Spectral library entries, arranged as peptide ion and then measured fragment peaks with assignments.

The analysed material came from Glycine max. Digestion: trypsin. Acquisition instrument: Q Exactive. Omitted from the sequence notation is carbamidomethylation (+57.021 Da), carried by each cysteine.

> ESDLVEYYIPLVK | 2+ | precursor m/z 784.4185
110.072 = 0.04; 120.081 = 0.25; 122.771 = 0.03; 126.055 = 0.05; 129.102 = 0.09 <y1-18>
130.086 = 0.07 <y1-17>; 136.076 = 0.57 <immonium Y>; 143.082 = 0.05; 147.113 = 0.09 <y1>; 159.092 = 0.06
159.261 = 0.04; 172.822 = 0.05; 181.061 = 0.06; 183.150 = 0.13 <int IP-28>; 191.117 = 0.05
199.071 = 0.08 <b2-18>; 201.124 = 0.15 <int DL-28>; 207.113 = 0.07; 211.144 = 0.37 <int IP>; 217.083 = 0.06 <b2>
229.119 = 0.12 <int DL>; 240.097 = 0.07; 246.182 = 0.29 <y2>; 263.769 = 0.06; 265.116 = 0.07
293.114 = 0.25 <int EY>; 296.088 = 0.08; 310.213 = 0.08 <int PLV>; 314.099 = 0.12 <b3-18>; 315.185 = 0.07
326.198 = 0.09; 330.311 = 0.06; 332.110 = 0.41 <b3>; 359.265 = 0.08 <y3>; 392.182 = 0.09 <int VEY>
399.190 = 0.15; 456.177 = 0.10 <int EYY>; 456.318 = 1.00 <y4>; 665.028 = 0.07; 975.452 = 0.07
1515.821 = 0.09
Posterior probability: 99%

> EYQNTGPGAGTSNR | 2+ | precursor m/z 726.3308
101.072 = 0.99 <immonium Q>; 102.055 = 0.06 <a1>; 104.053 = 0.05; 110.072 = 0.31; 112.087 = 0.07 <immonium R-17>
115.087 = 0.05; 127.087 = 0.04 <int GP-28>; 129.103 = 0.27; 130.086 = 0.04; 136.076 = 0.51 <immonium Y>
155.082 = 0.08 <int GP>; 159.075 = 0.04 <int TG>; 171.076 = 0.04; 175.119 = 0.37 <y1>; 178.053 = 0.04
180.076 = 0.04; 185.092 = 0.05; 194.111 = 0.05; 198.087 = 0.09 <int NT-18>; 202.086 = 0.07
204.085 = 0.04; 210.026 = 0.34; 216.098 = 0.18 <int NT>; 225.098 = 0.06; 226.083 = 0.09
233.096 = 0.07; 243.108 = 0.22 <int QN>; 247.108 = 0.59; 255.108 = 0.05; 255.145 = 0.05
265.118 = 0.61 <a2>; 272.135 = 0.07 <y2-17>; 275.102 = 0.34 <b2-18>; 283.103 = 0.07; 288.114 = 0.04
289.162 = 0.07 <y2>; 292.129 = 0.17 <int YQ>; 309.121 = 0.07; 311.276 = 0.05; 326.146 = 0.07
327.129 = 0.17; 359.166 = 0.04 <y3-17>; 376.194 = 0.07 <y3>; 380.194 = 0.18 <y8^2+>; 403.161 = 0.26 <b3-18>
516.254 = 0.04; 534.263 = 0.57 <y5>; 546.355 = 0.04; 562.259 = 0.07; 562.765 = 0.13
600.245 = 0.05; 605.299 = 0.09 <y6>; 662.323 = 0.19 <y7>; 759.375 = 0.83 <y8>; 790.363 = 0.05
798.387 = 0.06 <y9-18>; 799.375 = 0.17 <y9-17>; 816.397 = 1.00 <y9>; 861.655 = 0.05; 915.440 = 0.05
917.438 = 0.43 <y10>; 1014.472 = 0.16; 1031.480 = 0.41 <y11>; 1303.758 = 0.05
Posterior probability: 99%

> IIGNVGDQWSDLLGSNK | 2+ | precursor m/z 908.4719
127.086 = 0.04; 129.102 = 0.25 <y1-18>; 130.065 = 0.07; 130.086 = 0.07 <y1-17>; 133.043 = 0.06
136.076 = 1.00; 138.064 = 0.04; 147.077 = 0.07; 147.113 = 0.09 <y1>; 159.092 = 0.14 <immonium W>
162.066 = 0.04; 165.103 = 0.06; 172.072 = 0.08; 175.119 = 0.07; 177.103 = 0.23
183.113 = 0.06; 183.150 = 0.06; 185.165 = 0.06; 197.128 = 0.07; 199.181 = 0.75 <a2>
205.098 = 0.10; 209.093 = 0.05; 213.088 = 0.08; 216.097 = 0.05; 218.797 = 0.06
223.108 = 0.08; 225.098 = 0.06; 227.175 = 0.15 <b2>; 228.135 = 0.06; 231.114 = 0.05
242.748 = 0.06; 271.141 = 0.15 <int GNV>; 283.140 = 0.08; 285.156 = 0.06 <int IGN>; 307.107 = 0.29
310.139 = 0.06; 312.723 = 0.06; 333.194 = 0.11; 341.219 = 0.13; 348.189 = 0.13 <y3>
353.222 = 0.06; 384.228 = 0.07 <int IGNV>; 395.230 = 0.07; 398.238 = 0.10 <b4>; 405.210 = 0.43 <y4>
441.188 = 0.06; 518.296 = 0.35 <y5>; 575.289 = 0.09; 613.180 = 0.07; 631.380 = 0.12 <y6>
670.378 = 0.08; 732.210 = 0.11; 816.371 = 0.09; 833.433 = 0.15 <y8>; 1126.570 = 0.08
1148.569 = 0.11; 1319.614 = 0.14 <y12>
Posterior probability: 98%

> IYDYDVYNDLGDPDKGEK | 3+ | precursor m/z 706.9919
147.113 = 0.12 <y1>; 156.077 = 0.03; 159.077 = 0.10; 175.119 = 0.03; 187.072 = 0.07
187.108 = 0.14; 210.026 = 0.15; 213.087 = 0.10; 215.103 = 0.07; 225.098 = 0.08
230.078 = 0.06; 233.092 = 0.14; 235.144 = 0.06; 237.135 = 0.05; 244.130 = 0.05
249.160 = 0.58 <a2>; 251.103 = 0.60; 258.144 = 0.03 <y2-18>; 261.087 = 0.03; 266.161 = 0.12
277.155 = 0.14 <b2>; 278.114 = 0.08; 279.098 = 0.67; 284.173 = 0.19; 322.142 = 0.04
323.173 = 0.06; 333.144 = 0.03; 333.178 = 0.25 <y3>; 339.142 = 0.07; 341.183 = 0.29 <int PDK>
376.115 = 0.10; 378.166 = 0.13 <int YDV>; 380.194 = 0.03; 383.241 = 0.06; 392.182 = 0.12 <b3>
393.140 = 0.21 <int YND>; 394.124 = 0.62 <int DYD>; 398.205 = 0.08 <int PDKG>; 442.163 = 0.06 <int YDY>; 443.263 = 0.05 <y4-18>
461.272 = 0.35 <y4>; 465.199 = 0.06; 492.212 = 0.06 <int DVYN>; 493.195 = 0.13 <int DYDV>; 527.250 = 0.17 <int PDKGE>
545.256 = 0.07; 557.188 = 0.15 <int YDYD>; 576.300 = 0.07 <y5>; 655.342 = 0.10 <y6-18>; 656.255 = 0.03
673.353 = 1.00 <y6>; 788.377 = 0.05 <y7>; 817.317 = 0.05; 818.310 = 0.05; 845.398 = 0.24 <y8>
930.388 = 0.06; 958.485 = 0.15 <y9>; 1025.418 = 0.03; 1073.517 = 0.11 <y10>; 1170.516 = 0.05
1187.553 = 0.17 <y11>; 1188.539 = 0.10; 1350.629 = 0.13 <y12>; 1351.614 = 0.12
Posterior probability: 99%

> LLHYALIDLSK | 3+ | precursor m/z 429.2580
89.060 = 0.04; 98.985 = 0.17; 101.108 = 0.07 <immonium K>; 103.040 = 0.05; 110.072 = 1.00 <immonium H>
129.102 = 0.60 <y1-18>; 130.086 = 0.33 <y1-17>; 136.076 = 0.50 <immonium Y>; 138.066 = 0.06; 147.113 = 0.48 <y1>
157.133 = 0.04 <int AL-28>; 166.061 = 0.10; 171.113 = 0.03; 173.128 = 0.03 <int LS-28>; 178.134 = 0.05
183.113 = 0.04 <int LS-18>; 185.128 = 0.07 <int AL>; 198.123 = 0.04; 199.108 = 0.06; 199.181 = 0.13 <a2>
201.124 = 0.51 <int LS>; 207.113 = 0.04 <int YA-28>; 208.953 = 0.05; 216.136 = 0.25 <y2-18>; 217.118 = 0.05 <y2-17>
223.155 = 0.09 <int LH-28>; 227.175 = 0.04 <b2>; 228.113 = 0.03; 229.118 = 0.30 <int ID>; 234.124 = 0.09
234.145 = 0.97 <y2>; 235.108 = 0.10 <int YA>; 251.150 = 0.24 <int LH>; 273.135 = 0.14 <int HY-28>; 285.674 = 0.15
301.130 = 0.24 <int HY>; 316.150 = 0.05 <int DLS>; 342.204 = 0.10 <int LID>; 346.224 = 0.09 <b3-18>; 347.229 = 0.29 <y3>
348.191 = 0.08 <int YAL>; 354.156 = 0.20; 359.028 = 0.08; 364.234 = 0.58 <b3>; 372.167 = 0.16 <int HYA>
390.249 = 0.05; 400.162 = 0.08; 414.213 = 0.11 <int LHY>; 432.298 = 0.08; 435.274 = 0.03
442.210 = 0.04; 444.245 = 0.05 <y4-18>; 445.231 = 0.03 <y4-17>; 457.256 = 0.04; 462.256 = 0.47 <y4>
485.251 = 0.23 <int LHYA>; 499.303 = 0.08 <a4>; 513.247 = 0.08; 527.298 = 0.15 <b4>; 553.315 = 0.03
570.339 = 0.12 <a5>; 575.340 = 0.13 <y5>; 598.335 = 0.37 <b5>; 711.420 = 0.07 <b6>
Posterior probability: 99%